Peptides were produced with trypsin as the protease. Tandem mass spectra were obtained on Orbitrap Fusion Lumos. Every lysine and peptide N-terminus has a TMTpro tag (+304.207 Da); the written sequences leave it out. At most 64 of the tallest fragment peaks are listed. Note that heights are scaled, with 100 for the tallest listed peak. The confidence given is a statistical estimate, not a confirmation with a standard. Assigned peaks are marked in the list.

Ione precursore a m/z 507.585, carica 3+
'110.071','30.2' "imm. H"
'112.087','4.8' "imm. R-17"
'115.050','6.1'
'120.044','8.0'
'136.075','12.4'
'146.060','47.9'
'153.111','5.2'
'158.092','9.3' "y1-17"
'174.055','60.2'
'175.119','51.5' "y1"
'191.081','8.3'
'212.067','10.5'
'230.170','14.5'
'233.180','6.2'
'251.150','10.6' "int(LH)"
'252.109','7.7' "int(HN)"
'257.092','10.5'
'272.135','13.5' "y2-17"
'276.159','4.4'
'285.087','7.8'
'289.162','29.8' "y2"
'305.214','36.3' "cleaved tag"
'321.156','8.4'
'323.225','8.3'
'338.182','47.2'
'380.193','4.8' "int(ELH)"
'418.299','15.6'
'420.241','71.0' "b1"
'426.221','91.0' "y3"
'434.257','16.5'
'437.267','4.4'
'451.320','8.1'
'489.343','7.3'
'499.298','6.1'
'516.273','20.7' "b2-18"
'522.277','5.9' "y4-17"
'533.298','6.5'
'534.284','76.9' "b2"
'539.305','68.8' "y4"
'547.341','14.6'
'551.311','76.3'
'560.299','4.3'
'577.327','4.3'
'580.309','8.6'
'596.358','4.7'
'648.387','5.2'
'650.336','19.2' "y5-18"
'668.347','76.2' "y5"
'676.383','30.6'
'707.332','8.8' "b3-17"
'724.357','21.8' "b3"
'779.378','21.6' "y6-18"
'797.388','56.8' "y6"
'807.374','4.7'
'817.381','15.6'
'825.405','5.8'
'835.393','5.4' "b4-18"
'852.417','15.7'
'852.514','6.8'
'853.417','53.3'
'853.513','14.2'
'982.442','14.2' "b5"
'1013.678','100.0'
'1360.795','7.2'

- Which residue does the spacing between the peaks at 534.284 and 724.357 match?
  The gap equals 190.073 and corresponds to tryptophan (W) with oxidation to kynurenine, which has a residue mass of 190.074.

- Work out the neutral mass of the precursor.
  That works out to 1519.733 Da: (m/z − 1.00728) × 3.

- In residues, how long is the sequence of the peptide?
  It contains 9 residues.

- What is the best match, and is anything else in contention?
  DNW(+3.99)EELHNR (90%)

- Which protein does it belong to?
  Puromycin-sensitive aminopeptidase (Npepps, Q11011), residues 834 to 842.